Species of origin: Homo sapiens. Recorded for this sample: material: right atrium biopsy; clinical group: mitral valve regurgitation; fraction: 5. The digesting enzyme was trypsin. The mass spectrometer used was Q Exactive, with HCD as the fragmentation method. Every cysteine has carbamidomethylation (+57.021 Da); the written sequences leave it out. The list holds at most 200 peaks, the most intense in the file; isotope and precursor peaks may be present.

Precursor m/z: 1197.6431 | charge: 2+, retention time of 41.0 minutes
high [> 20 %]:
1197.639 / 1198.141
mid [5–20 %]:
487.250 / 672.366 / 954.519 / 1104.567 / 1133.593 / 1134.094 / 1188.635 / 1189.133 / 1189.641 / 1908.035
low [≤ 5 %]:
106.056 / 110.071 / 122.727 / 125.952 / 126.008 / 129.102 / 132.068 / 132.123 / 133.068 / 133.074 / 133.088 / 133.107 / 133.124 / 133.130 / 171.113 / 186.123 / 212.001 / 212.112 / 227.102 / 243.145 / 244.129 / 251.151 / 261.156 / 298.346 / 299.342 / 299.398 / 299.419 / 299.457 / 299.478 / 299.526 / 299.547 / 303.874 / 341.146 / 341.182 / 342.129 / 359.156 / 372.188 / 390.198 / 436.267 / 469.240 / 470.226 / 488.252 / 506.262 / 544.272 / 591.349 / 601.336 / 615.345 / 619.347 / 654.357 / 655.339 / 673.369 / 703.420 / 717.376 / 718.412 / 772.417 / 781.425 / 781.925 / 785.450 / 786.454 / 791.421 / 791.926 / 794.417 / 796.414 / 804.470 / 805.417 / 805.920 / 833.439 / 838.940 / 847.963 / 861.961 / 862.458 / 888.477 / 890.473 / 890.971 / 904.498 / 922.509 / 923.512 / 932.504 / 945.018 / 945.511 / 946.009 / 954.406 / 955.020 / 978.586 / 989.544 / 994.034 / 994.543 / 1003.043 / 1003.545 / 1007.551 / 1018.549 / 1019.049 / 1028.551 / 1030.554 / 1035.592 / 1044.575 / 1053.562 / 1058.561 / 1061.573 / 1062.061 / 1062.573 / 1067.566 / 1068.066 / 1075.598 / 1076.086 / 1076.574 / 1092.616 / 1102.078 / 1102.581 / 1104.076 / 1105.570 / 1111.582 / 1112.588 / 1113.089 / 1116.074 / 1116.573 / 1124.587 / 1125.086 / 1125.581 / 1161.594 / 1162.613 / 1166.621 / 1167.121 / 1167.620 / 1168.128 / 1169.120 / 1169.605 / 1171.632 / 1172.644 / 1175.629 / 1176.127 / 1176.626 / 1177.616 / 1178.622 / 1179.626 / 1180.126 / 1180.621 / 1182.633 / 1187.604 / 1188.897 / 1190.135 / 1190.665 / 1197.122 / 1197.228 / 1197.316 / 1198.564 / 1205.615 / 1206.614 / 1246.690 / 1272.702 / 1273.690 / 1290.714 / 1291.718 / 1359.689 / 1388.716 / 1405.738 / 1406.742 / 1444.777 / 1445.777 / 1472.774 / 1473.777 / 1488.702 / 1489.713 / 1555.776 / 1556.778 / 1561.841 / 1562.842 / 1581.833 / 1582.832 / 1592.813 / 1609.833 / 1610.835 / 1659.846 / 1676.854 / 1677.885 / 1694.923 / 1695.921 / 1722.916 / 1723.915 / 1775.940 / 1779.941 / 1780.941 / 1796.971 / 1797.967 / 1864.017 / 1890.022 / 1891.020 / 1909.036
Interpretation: GITSFLVDRDTPGLHIGKPENK
Assignment confidence: 99%
Modified residues: none | Elemental formula: C106H172N30O33 | Theoretical neutral mass: 2393.2703 Da | Backbone bonds with an ion: 20 of 21 | Taxon: Homo sapiens | Measured neutral mass: 2393.272 Da
Peaks accounted for:
* 110.071 = imm H
* 129.102 = y1-H2O+
* 171.113 = b2+
* 186.123 = internal GK
* 227.102 = internal PE
* 243.145 = y2-H2O+
* 244.129 = y2-NH3+
* 251.151 = internal LH
* 261.156 = y2+
* 341.146 = internal PEN
* 341.182 = b4-H2O+
* 372.188 = y3-H2O+
* 390.198 = y3+
* 436.267 = internal HIGK
* 469.240 = y4-H2O+
* 470.226 = y4-NH3+
* 487.250 = y4+
* 488.252 = y4+ M+1
* 506.262 = b5+
* 591.349 = a6+
* 601.336 = b6-H2O+
* 615.345 = y5+
* 619.347 = b6+
* 654.357 = y6-H2O+
* 655.339 = y6-NH3+
* 672.366 = y6+
* 673.369 = y6+ M+1
* 718.412 = b7+
* 772.417 = y14-H2O++
* 781.425 = y14++
* 781.925 = y14++ M+1
* 785.450 = y7+
* 786.454 = y7+ M+1
* 796.414 = b15-H2O++
* 805.417 = b15++
* 805.920 = b15++ M+1
* 833.439 = b8+
* 838.940 = y15++
* 861.961 = b16++
* 862.458 = b16++ M+1
* 888.477 = y16++
* 890.473 = b17++
* 890.971 = b17++ M+1
* 904.498 = y8-H2O+
* 922.509 = y8+
* 923.512 = y8+ M+1
* 945.018 = y17++
* 945.511 = b18-H2O++
* 946.009 = b18-H2O++ M+1
* 954.519 = b18++
* 955.020 = b18++ M+1
* 989.544 = b9+
* 994.034 = b19-H2O++
* 994.543 = b19-H2O++ M+1
* 1003.043 = b19++
* 1003.545 = b19++ M+1
* 1018.549 = y18++
* 1019.049 = y18++ M+1
* 1035.592 = y9+
* 1058.561 = b20-H2O++
* 1062.061 = y19++
* 1067.566 = b20++
* 1068.066 = b20++ M+1
* 1076.574 = a10+
* 1092.616 = y10+
* 1104.076 = y20-NH3++
* 1104.567 = b10+
* 1105.570 = b10+ M+1
* 1112.588 = y20++
* 1113.089 = y20++ M+1
* 1116.074 = b21-NH3++
* 1116.573 = b21-NH3++ M+1
* 1124.587 = b21++
* 1125.086 = b21++ M+1
* 1125.581 = b21++ M+2
* 1172.644 = y11-NH3+
* 1177.616 = a11+
* 1178.622 = a11+ M+1
* 1187.604 = b11-H2O+
* 1188.635 = precursor-H2O++
* 1189.133 = precursor-H2O++ M+1
* 1189.641 = precursor-H2O++ M+2
* 1190.135 = precursor-H2O++ M+3
* 1197.639 = precursor++
* 1198.141 = precursor++ M+1
* 1205.615 = b11+
* 1206.614 = b11+ M+1
* 1272.702 = y12-H2O+
* 1290.714 = y12+
* 1291.718 = y12+ M+1
* 1359.689 = b13+
* 1388.716 = y13-NH3+
* 1405.738 = y13+
* 1406.742 = y13+ M+1
* 1444.777 = a14+
* 1445.777 = a14+ M+1
* 1472.774 = b14+
* 1473.777 = b14+ M+1
* 1561.841 = y14+
* 1562.842 = y14+ M+1
* 1581.833 = a15+
* 1582.832 = a15+ M+1
* 1592.813 = b15-NH3+
* 1609.833 = b15+
* 1610.835 = b15+ M+1
* 1659.846 = y15-NH3+
* 1676.854 = y15+
* 1694.923 = a16+
* 1695.921 = a16+ M+1
* 1722.916 = b16+
* 1723.915 = b16+ M+1
* 1775.940 = y16+
* 1779.941 = b17+
* 1780.941 = b17+ M+1
* 1890.022 = b18-H2O+
* 1891.020 = b18-H2O+ M+1
* 1908.035 = b18+
* 1909.036 = b18+ M+1